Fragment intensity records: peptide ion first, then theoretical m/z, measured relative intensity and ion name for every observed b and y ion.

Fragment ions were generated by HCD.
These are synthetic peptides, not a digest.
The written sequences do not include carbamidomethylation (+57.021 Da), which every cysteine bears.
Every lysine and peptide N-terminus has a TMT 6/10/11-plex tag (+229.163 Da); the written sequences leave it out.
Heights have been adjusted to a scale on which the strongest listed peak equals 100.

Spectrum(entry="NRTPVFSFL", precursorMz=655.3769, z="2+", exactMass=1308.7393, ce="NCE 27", ions=[(132.102, 3, "y1"), (279.170, 22, "y2"), (344.213, 2, "b1"), (366.202, 5, "y3"), (399.245, 13, "b5++"), (472.779, 20, "b6++"), (500.314, 6, "b2"), (513.271, 4, "y4"), (516.295, 49, "b7++"), (589.830, 100, "b8++"), (601.362, 6, "b3"), (709.392, 7, "y6"), (797.483, 7, "b5"), (810.440, 2, "y7"), (944.552, 8, "b6"), (1031.583, 9, "b7"), (1178.652, 3, "b8")])

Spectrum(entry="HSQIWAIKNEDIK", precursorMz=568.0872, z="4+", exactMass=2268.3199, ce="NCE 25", ions=[(291.664, 44, "b3++"), (348.206, 39, "b4++"), (367.229, 6, "b1"), (376.276, 25, "y1"), (439.943, 3, "y7+++"), (441.245, 39, "b5++"), (454.261, 6, "b2"), (463.622, 3, "y8+++"), (474.959, 19, "b8+++"), (476.764, 67, "b6++"), (489.360, 19, "y2"), (512.973, 6, "b9+++"), (525.648, 17, "y9+++"), (533.306, 11, "b7++"), (555.987, 19, "b10+++"), (563.343, 6, "y10+++"), (582.320, 36, "b3"), (594.330, 11, "b11+++"), (602.869, 56, "y6++"), (604.387, 44, "y3"), (659.411, 61, "y7++"), (694.929, 100, "y8++"), (711.935, 8, "b8++"), (733.429, 8, "y4"), (787.969, 86, "y9++"), (844.511, 11, "y10++"), (847.472, 22, "y5"), (881.483, 6, "b5"), (890.991, 6, "b11++"), (952.520, 8, "b6")])

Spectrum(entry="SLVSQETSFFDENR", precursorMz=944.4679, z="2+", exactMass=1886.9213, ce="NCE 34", ions=[(175.119, 60, "y1"), (289.162, 59, "y2"), (317.202, 63, "b1"), (418.204, 100, "y3"), (529.355, 79, "b3"), (616.387, 26, "b4"), (680.300, 12, "y5"), (744.445, 16, "b5"), (827.368, 9, "y6"), (873.488, 35, "b6"), (914.400, 15, "y7"), (974.536, 21, "b7"), (1015.448, 32, "y8"), (1061.568, 20, "b8"), (1144.491, 17, "y9"), (1208.636, 10, "b9"), (1272.549, 13, "y10"), (1359.581, 54, "y11"), (1458.650, 32, "y12"), (1470.731, 27, "b11"), (1571.734, 12, "y13"), (1713.817, 7, "b13")])

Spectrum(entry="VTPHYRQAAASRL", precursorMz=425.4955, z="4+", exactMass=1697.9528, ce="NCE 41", ions=[(288.203, 2, "y2"), (328.526, 4, "b6+++"), (329.239, 70, "b1"), (332.703, 8, "b4++"), (371.212, 6, "b7+++"), (375.235, 12, "y3"), (391.548, 3, "y10+++"), (394.891, 2, "b8+++"), (414.234, 3, "b5++"), (430.286, 100, "b2"), (436.757, 4, "y8++"), (446.272, 22, "y4"), (492.285, 12, "b6++"), (517.309, 13, "y5"), (518.288, 25, "y9++"), (527.339, 2, "b3"), (556.314, 5, "b7++"), (586.818, 12, "y10++"), (588.346, 7, "y6"), (591.833, 6, "b8++"), (627.351, 2, "b9++"), (635.344, 7, "y11++"), (664.398, 7, "b4"), (716.405, 10, "y7")])

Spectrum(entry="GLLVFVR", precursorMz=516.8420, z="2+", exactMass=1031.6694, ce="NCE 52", ions=[(175.119, 73, "y1"), (274.187, 8, "y2"), (287.192, 35, "b1"), (400.276, 99, "b2"), (421.256, 6, "y3"), (513.360, 100, "b3"), (520.324, 4, "y4"), (612.428, 26, "b4"), (633.408, 2, "y5"), (759.497, 1, "b5")])

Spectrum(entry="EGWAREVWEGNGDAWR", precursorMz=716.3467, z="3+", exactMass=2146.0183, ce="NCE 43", ions=[(175.119, 100, "y1"), (359.213, 30, "b1"), (361.198, 10, "y2"), (415.230, 14, "b5++"), (416.234, 19, "b2"), (432.235, 87, "y3"), (479.751, 9, "b6++"), (529.285, 7, "b7++"), (547.262, 2, "y4"), (602.314, 25, "b3"), (604.284, 5, "y5"), (622.325, 6, "b8++"), (673.351, 17, "b4"), (686.846, 7, "b9++"), (715.357, 4, "b10++"), (718.327, 2, "y6"), (772.378, 3, "b11++"), (775.348, 20, "y7"), (800.889, 2, "b12++"), (858.402, 16, "b13++"), (894.914, 3, "y15++"), (904.391, 9, "y8"), (1090.470, 7, "y9"), (1189.538, 4, "y10"), (1318.581, 4, "y11"), (1372.685, 1, "b9")])